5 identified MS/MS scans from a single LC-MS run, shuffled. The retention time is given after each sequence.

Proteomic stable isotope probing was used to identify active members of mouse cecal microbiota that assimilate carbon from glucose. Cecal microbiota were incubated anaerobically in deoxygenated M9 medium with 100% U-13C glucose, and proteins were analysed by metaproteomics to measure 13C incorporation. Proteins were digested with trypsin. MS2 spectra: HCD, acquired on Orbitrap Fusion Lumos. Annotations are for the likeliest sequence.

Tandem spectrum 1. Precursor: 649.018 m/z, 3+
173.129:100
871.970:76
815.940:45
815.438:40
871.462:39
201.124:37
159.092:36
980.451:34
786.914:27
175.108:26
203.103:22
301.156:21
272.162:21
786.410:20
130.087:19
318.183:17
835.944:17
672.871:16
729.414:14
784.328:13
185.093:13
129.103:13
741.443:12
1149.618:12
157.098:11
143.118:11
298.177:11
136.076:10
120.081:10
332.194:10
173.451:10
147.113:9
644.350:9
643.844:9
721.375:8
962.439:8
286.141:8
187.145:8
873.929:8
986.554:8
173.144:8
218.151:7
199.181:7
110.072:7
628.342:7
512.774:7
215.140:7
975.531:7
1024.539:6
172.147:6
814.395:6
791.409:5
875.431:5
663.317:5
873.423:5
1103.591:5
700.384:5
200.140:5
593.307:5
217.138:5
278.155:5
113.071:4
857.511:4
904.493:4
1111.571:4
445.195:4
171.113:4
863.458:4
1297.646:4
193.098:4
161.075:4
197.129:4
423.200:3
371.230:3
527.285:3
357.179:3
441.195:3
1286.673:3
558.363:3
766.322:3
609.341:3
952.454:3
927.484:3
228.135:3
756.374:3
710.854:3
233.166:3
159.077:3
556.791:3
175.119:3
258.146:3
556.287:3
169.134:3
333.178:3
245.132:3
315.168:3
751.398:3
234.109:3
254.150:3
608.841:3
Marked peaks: y1-H2O+ = 129.10; y1-NH3+ = 130.09; y1+ = 147.11; a2+ = 175.11; b2-H2O+ = 185.09; b2+ = 203.10; y2-NH3+ = 258.15; int. LGD = 286.14; b3-H2O+ = 298.18; int. DLGA = 357.18; y10++ = 608.84; y10++ isotope = 609.34; y5+ = 663.32; y12++ = 672.87; y13++ = 729.41; y6+ = 791.41; y15++ = 815.44; y15++ isotope = 815.94; b16++ = 835.94; y16-NH3++ = 863.46; y16++ = 871.97; y7+ = 904.49; y8+ = 975.53; b11-NH3+ = 1024.54; y9+ = 1103.59
ID: TTLGDLGALQALKEQMQK (near certain)
Probably co-isolated: SLAVGDLHYEGLELINAK, charge 3, m/z 648.01; its peaks: b2+ = 201.12; y2+ = 218.15; b3+ = 272.16; y3+ = 332.19; b4+ = 371.23; y5+ = 558.36; y8+ = 857.51; y9+ = 986.55; y10+ = 1149.62; y11+ = 1286.67
tR = 65.6 min

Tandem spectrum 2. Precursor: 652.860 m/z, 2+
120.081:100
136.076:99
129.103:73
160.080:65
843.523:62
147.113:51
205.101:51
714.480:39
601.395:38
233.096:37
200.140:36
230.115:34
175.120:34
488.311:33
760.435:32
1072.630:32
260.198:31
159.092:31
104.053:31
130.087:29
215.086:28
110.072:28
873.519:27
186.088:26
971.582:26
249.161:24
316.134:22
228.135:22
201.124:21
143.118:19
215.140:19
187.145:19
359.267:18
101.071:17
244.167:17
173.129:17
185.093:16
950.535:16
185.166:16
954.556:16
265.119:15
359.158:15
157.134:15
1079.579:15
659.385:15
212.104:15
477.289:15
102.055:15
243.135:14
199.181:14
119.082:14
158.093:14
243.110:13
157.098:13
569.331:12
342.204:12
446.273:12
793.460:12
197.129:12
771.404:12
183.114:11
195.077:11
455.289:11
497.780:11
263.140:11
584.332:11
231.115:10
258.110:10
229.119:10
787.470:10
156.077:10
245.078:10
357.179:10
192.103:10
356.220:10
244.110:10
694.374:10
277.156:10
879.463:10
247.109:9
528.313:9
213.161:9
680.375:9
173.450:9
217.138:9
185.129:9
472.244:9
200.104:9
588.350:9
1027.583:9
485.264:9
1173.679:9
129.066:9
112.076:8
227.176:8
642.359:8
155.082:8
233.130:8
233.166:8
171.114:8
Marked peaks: Imm-Q = 101.07; Imm-E = 102.06; Imm-M = 104.05; y1-H2O+ = 129.10; y1-NH3+ = 130.09; y1+ = 147.11; a2+ = 205.10; b2-H2O+ = 215.09; b2+ = 233.10; y2+ = 260.20; b3-H2O+ = 316.13; int. IEV = 342.20; int. EII = 356.22; int. TQE = 359.16; y3+ = 359.27; int. IIEV = 455.29; int. TQEI = 472.24; y8-H2O++ = 477.29; int. EIIE = 485.26; y4+ = 488.31; y5+ = 601.40; y6+ = 714.48; y7+ = 843.52; y8-NH3+ = 954.56; y8+ = 971.58; y9+ = 1072.63; y10+ = 1173.68
ID: MTTQEIIEVIK (near certain)
Probably co-isolated: NAGWITAASALAR, charge 2, m/z 651.35; its peaks: y1+ = 175.12; b2+ = 186.09; b3+ = 243.11; y6+ = 588.35; y7+ = 659.39; y8+ = 760.44; y9+ = 873.52
tR = 57.9 min

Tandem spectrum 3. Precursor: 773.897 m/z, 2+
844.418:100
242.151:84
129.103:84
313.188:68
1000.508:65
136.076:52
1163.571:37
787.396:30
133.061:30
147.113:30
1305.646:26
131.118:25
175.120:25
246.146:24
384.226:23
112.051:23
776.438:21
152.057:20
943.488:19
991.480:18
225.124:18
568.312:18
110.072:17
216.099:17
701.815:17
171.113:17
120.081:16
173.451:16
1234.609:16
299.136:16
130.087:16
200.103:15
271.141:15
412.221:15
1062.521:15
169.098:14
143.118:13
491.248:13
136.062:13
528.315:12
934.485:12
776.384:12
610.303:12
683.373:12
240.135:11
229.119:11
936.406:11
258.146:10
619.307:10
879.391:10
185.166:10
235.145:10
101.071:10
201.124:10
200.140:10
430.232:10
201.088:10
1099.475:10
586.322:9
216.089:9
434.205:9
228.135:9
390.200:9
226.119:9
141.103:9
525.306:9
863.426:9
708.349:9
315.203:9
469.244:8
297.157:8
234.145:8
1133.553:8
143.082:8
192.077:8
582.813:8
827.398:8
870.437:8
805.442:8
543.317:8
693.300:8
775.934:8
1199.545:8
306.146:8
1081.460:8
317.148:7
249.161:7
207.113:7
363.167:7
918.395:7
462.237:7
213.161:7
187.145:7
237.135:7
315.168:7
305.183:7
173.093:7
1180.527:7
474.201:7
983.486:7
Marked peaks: Imm-Q = 101.07; y1-H2O+ = 129.10; y1-NH3+ = 130.09; Imm-Y = 136.08; y1+ = 147.11; b2-NH3+ = 225.12; int. GPA = 226.12; b2+ = 242.15; y2-H2O+ = 258.15; int. QAA = 271.14; int. PAQ = 297.16; int. AAY = 306.15; b3+ = 313.19; int. AAYG = 363.17; b4+ = 384.23; y3+ = 390.20; int. QAAY = 434.21; y4+ = 491.25; y5+ = 619.31; y14-H2O++ = 708.35; y7+ = 787.40; y8-NH3+ = 827.40; y8+ = 844.42; y9+ = 943.49; y10-NH3+ = 983.49; y10+ = 1000.51; y11+ = 1163.57; y12+ = 1234.61; y13+ = 1305.65
ID: IQAAYGVGPAQTNEK (near certain)
tR = 18.9 min

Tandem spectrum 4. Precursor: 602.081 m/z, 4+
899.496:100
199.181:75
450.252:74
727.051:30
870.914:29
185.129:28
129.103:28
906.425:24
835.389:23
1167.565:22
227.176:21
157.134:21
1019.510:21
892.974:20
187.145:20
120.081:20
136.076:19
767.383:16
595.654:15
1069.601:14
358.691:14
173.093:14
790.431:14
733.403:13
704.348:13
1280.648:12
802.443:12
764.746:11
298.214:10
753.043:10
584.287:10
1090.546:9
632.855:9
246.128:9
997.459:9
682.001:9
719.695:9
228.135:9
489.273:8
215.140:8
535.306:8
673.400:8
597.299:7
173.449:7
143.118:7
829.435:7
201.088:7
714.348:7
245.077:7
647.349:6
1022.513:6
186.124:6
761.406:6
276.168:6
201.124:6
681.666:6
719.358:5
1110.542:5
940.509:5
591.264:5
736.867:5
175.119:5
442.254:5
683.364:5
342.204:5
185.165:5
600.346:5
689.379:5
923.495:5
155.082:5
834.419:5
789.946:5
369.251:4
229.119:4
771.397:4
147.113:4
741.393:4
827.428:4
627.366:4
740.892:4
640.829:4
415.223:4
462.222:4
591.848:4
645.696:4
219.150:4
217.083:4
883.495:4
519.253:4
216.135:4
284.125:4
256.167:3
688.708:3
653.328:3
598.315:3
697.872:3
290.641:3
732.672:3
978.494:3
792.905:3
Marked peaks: y1-H2O+ = 129.10; y1+ = 147.11; a2+ = 199.18; b2+ = 227.18; int. PDA = 284.13; b3+ = 342.20; y7++ = 450.25; y13+++ = 489.27; y9++ = 535.31; y10++ = 591.85; y11++ = 627.37; y18+++ = 645.70; y5+ = 673.40; y19+++ = 688.71; y20+++ = 727.05; y13++ = 733.40; y21+++ = 764.75; y14++ = 789.95; y6+ = 802.44; b8+ = 827.43; y7+ = 899.50; b9+ = 940.51; y9+ = 1069.60
ID: IIDENGGKLPDAIGIPEEQLRK (near certain)
tR = 47.6 min

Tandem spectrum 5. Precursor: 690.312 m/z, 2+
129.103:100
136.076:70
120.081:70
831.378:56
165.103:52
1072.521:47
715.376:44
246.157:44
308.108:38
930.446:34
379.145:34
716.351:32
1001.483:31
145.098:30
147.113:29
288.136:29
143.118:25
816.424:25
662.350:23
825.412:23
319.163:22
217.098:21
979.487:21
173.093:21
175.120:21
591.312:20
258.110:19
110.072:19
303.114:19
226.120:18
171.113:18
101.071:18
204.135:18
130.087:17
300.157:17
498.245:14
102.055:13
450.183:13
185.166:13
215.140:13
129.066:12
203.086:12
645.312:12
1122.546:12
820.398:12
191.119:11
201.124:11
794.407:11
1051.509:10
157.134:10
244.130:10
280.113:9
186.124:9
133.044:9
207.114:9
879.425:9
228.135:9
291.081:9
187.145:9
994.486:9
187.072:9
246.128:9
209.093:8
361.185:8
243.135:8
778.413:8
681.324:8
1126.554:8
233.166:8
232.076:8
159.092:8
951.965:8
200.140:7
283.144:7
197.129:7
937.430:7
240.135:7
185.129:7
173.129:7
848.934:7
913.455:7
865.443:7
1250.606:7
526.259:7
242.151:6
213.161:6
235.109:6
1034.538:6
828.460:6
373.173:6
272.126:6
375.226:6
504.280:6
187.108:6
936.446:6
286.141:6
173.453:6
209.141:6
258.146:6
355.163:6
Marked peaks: Imm-H = 110.07; Imm-F = 120.08; Imm-C(cam) = 133.04; y1+ = 175.12; int. AAV = 242.15; y2+ = 246.16; a2+ = 280.11; int. AVD = 286.14; int. C(cam)AA = 303.11; b2+ = 308.11; y3+ = 361.19; b3+ = 379.15; b4+ = 450.18; y4+ = 498.25; y5+ = 645.31; y6+ = 716.35; y7+ = 831.38; y8+ = 930.45; y9+ = 1001.48; y10+ = 1072.52
ID: FC(cam)AAVDAFHDAR (near certain)
tR = 27.7 min